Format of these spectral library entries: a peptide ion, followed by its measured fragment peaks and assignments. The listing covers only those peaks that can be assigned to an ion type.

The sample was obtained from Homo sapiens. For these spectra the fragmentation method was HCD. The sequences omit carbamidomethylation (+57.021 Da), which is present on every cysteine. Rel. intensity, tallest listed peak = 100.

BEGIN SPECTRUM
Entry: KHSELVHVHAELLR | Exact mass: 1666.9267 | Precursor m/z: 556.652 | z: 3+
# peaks
#1 110.072 <94> imm H
#2 175.120 <41> y(1)+
#3 209.105 <12> internal HA
#4 209.141 <14> internal VH-CO
#5 217.083 <14> internal SE
#6 225.100 <13> internal HS
#7 237.136 <24> internal VH
#8 249.136 <8> b(2)-NH3+
#9 266.162 <9> b(2)+
#10 330.168 <15> internal SEL
#11 369.719 <31> y(6)++
#12 401.290 <21> y(3)+
#13 467.229 <8> internal HSEL
#14 487.782 <18> y(8)++
#15 513.956 <9> y(13)+++
#16 514.289 <9> y(13)+++ isotope
#17 530.336 <19> y(4)+
#18 601.371 <64> y(5)+
#19 701.897 <18> y(12)++
#20 738.430 <100> y(6)+
#21 837.499 <35> y(7)+
#22 974.556 <25> y(8)+
#23 1073.628 <8> y(9)+
END SPECTRUM
ID confidence: 99%

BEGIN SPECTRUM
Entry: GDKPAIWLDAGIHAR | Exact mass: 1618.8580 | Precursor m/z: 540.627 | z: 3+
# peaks
#1 110.071 <8> imm H
#2 141.102 <15> internal PA-CO
#3 159.092 <75> imm W
#4 169.097 <39> internal PA
#5 175.119 <17> y(1)+
#6 192.111 <9> y(3)++
#7 226.119 <14> b(5)-H2O++
#8 246.156 <15> y(2)+
#9 272.176 <11> internal IW-CO
#10 277.164 <7> y(5)++
#11 282.181 <23> internal PAI
#12 283.140 <16> b(3)-H2O+
#13 300.169 <8> internal IW
#14 312.683 <18> y(6)++
#15 383.215 <42> y(3)+
#16 410.276 <7> internal KPAI
#17 468.258 <13> internal PAIW
#18 469.242 <8> b(5)+
#19 496.297 <10> y(4)+
#20 553.319 <44> y(5)+
#21 564.316 <7> b(6)-H2O+
#22 582.326 <38> b(6)+
#23 624.357 <65> y(6)+
#24 722.362 <9> y(7)-NH3+
#25 739.384 <100> y(7)+
#26 768.405 <26> b(7)+
#27 852.467 <41> y(8)+
#28 1038.547 <22> y(9)+
END SPECTRUM
ID confidence: 99%

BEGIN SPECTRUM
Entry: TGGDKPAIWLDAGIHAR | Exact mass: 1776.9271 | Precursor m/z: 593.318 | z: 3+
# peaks
#1 159.077 <14> b(2)+
#2 159.091 <70> imm W
#3 175.119 <23> y(1)+
#4 230.113 <26> b(5)++
#5 270.124 <21> b(6)-NH3++
#6 312.683 <17> y(6)++
#7 383.216 <21> y(3)+
#8 553.321 <43> y(5)+
#9 624.357 <53> y(6)+
#10 739.385 <98> y(7)+
#11 740.391 <100> b(8)+
#12 852.472 <37> y(8)+
#13 926.474 <36> b(9)+
#14 1038.550 <15> y(9)+
END SPECTRUM
ID confidence: 99%

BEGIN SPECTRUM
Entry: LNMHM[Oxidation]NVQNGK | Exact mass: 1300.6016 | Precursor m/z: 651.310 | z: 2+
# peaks
#1 110.072 <100> imm H
#2 129.103 <30> y(1)-H2O+
#3 130.087 <27> y(1)-NH3+
#4 147.113 <32> y(1)+
#5 186.125 <7> y(2)-H2O+
#6 204.135 <49> y(2)+
#7 228.135 <52> b(2)+
#8 269.107 <14> internal MH
#9 318.178 <33> y(3)+
#10 429.213 <11> y(4)-NH3+
#11 440.223 <12> y(8)-CH4SO++
#12 446.237 <8> y(4)+
#13 468.240 <9> a(4)+
#14 472.224 <13> y(8)++
#15 496.232 <10> b(4)+
#16 537.746 <23> y(9)++
#17 562.765 <7> y(10)-CH4SO++
#18 594.763 <13> y(10)++
#19 619.308 <61> prec-CH4SO++
#20 642.797 <29> prec-NH3++
#21 659.346 <11> y(6)+
#22 742.386 <25> y(7)-CH4SO+
#23 806.383 <27> y(7)+
#24 856.376 <11> b(7)+
#25 879.438 <10> y(8)-CH4SO+
END SPECTRUM
ID confidence: 99%

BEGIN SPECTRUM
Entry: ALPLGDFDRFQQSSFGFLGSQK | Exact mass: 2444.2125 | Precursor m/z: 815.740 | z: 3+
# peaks
#1 101.072 <12> imm Q
#2 120.082 <55> imm F
#3 129.103 <21> y(1)-H2O+
#4 130.087 <11> y(1)-NH3+
#5 143.118 <10> internal LG-CO
#6 147.114 <17> y(1)+
#7 157.134 <45> a(2)+
#8 171.114 <6> internal LG
#9 183.150 <79> internal LP-CO
#10 185.129 <16> b(2)+
#11 211.145 <32> internal LP
#12 257.163 <7> y(2)-H2O+
#13 258.146 <8> y(2)-NH3+
#14 282.183 <9> b(3)+
#15 383.194 <7> internal PLGD
#16 419.229 <18> y(4)+
#17 532.311 <10> y(5)+
#18 736.400 <15> y(7)+
#19 754.373 <60> y(20)+++
#20 808.910 <8> y(14)++
#21 883.467 <10> y(8)+
#22 939.956 <14> y(16)++
#23 940.465 <20> y(16)++ isotope
#24 997.469 <9> y(17)++
#25 1025.989 <100> y(18)++
#26 1057.534 <11> y(10)+
#27 1082.530 <40> y(19)++
#28 1131.057 <34> y(20)++
END SPECTRUM
ID confidence: 90%